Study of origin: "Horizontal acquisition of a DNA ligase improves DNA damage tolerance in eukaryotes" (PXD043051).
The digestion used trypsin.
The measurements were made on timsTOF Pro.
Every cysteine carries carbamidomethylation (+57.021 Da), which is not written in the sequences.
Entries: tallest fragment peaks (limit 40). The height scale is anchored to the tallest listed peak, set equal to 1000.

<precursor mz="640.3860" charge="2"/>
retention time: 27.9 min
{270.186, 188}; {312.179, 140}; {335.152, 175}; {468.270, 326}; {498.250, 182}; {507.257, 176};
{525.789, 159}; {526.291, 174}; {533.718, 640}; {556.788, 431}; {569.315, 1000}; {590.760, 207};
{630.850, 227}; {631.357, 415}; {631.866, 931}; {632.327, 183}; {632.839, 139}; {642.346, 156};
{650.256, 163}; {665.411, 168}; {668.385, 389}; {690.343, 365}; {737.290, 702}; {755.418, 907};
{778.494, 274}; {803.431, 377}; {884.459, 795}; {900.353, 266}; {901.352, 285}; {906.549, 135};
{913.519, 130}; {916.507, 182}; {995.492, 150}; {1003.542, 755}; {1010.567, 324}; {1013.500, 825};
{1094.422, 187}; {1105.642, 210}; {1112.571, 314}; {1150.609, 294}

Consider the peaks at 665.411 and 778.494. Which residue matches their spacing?
With a residue mass of 113.084, leucine or isoleucine (L/I) matches the gap of 113.083.

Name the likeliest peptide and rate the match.
1. RLPANLIQAQR (0.99)

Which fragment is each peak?
913.519 y8
1010.567 y9
665.411 b6
778.494 b7
906.549 b8
1105.642 b10
631.866 precursor-NH3^2+
Probably mixed in: KFSLLEQNATK, charge 2, m/z 639.86; its peaks: y6 690.343, y8 916.507, y9 1003.542, y10 1150.609